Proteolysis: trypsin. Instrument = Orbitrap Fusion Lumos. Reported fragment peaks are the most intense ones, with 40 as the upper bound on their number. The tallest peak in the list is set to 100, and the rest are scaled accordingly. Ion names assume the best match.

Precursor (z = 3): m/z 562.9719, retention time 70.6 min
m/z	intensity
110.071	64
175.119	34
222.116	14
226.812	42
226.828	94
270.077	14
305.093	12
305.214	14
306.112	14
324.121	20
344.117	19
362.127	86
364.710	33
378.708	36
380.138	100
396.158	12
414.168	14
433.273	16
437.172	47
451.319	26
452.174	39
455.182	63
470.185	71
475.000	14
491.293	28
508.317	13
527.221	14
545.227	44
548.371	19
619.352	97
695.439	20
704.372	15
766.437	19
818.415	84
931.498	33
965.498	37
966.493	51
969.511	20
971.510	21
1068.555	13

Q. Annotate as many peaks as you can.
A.
y1 175.119
y5 704.372
y6 818.415
y7 931.498
y8 1068.555
b1 491.293
b2 619.352
b3++ 378.708
Imm-H 110.071
tag ion 305.214

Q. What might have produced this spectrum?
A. [+304.2071]-WQHINTWLER
ID confidence: firm, 99%

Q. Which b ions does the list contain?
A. b1, b2 and b3.